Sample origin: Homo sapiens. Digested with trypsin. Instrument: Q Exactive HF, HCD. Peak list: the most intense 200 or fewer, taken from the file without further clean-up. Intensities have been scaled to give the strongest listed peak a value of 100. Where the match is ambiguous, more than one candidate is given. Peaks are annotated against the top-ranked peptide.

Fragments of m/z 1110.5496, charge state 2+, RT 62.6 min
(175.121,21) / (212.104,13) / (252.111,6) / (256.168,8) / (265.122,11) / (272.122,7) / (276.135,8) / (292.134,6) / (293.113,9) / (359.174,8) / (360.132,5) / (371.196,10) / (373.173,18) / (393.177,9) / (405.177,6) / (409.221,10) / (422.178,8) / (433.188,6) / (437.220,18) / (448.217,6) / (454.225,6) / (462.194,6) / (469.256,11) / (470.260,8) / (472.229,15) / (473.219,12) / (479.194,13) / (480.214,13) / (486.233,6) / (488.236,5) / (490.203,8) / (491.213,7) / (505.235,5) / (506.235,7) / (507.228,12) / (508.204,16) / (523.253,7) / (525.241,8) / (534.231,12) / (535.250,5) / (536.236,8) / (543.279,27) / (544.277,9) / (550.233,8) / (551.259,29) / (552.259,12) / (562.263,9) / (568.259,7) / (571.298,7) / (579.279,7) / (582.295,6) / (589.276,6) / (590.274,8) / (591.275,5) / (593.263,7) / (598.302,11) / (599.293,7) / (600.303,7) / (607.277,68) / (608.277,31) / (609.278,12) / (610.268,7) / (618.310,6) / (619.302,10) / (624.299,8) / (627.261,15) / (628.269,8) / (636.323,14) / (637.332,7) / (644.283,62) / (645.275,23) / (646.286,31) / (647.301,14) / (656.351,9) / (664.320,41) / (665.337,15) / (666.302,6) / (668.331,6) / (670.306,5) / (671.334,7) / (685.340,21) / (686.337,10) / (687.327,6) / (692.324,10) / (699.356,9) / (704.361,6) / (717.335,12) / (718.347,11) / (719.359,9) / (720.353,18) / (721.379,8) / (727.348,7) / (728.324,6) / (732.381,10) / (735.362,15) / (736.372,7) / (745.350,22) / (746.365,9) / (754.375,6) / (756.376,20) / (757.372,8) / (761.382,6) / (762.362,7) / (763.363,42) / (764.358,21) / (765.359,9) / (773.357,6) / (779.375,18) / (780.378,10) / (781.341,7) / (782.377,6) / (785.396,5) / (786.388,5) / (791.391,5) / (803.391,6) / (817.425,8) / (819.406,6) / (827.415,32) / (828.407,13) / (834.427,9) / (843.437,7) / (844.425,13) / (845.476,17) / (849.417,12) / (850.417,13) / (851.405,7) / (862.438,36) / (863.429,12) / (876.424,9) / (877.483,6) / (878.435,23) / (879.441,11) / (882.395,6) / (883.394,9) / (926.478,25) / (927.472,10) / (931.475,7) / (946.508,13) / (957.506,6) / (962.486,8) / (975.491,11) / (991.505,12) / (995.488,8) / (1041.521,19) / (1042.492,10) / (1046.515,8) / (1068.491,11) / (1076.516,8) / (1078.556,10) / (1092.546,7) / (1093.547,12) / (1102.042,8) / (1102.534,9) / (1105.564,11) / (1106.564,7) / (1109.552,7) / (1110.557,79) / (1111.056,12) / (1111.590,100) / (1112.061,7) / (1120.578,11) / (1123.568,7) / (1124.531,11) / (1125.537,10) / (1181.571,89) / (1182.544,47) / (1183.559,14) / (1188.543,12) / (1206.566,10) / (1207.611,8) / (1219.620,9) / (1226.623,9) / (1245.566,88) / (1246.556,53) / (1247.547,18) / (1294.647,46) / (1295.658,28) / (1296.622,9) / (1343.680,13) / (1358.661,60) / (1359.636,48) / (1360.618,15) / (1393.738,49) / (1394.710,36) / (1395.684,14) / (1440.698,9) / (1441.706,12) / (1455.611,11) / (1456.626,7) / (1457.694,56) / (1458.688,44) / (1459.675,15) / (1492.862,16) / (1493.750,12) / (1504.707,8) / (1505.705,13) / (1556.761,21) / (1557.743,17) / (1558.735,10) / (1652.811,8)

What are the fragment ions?
y1 at 175.121 | y3 at 469.256 | y4 at 598.302 | y5 at 685.340 | y6 at 756.376 | y7 at 827.415 | y8 at 926.478 | y9 at 1041.521 | y10 at 1188.543 | y11 at 1245.566 | y12 at 1358.661 | y13 at 1457.694 | y14 at 1556.761 | y18^2 at 1046.515 | b3 at 292.134 | b4 at 393.177 | b5 at 508.204 | b7 at 763.363 | b8 at 862.438 | b17^2 at 876.424 | y11-CH4SO at 1181.571 | y12-CH4SO at 1294.647 | y13-NH3 at 1440.698 | y13-H2O^2 at 720.353 | b5-H2O at 490.203 | b6-H2O at 646.286 | b7-H2O at 745.350 | b8-H2O at 844.425 | b9-H2O at 957.506 | b16-NH3^2 at 803.391 | a5 at 480.214 | prec-NH3^2 at 1102.042 | DK[Formyl]V internal at 371.196 | TDK[Formyl] internal at 373.173 | YTDK[Formyl] internal at 536.236 | y12-CH4SO+i at 1295.658 | y13-NH3+i at 1441.706 | y13+i at 1458.688

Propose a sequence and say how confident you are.
AGYTDK[Formyl]VVIGM[Oxidation]DVAASEFFR
ID confidence: 0.90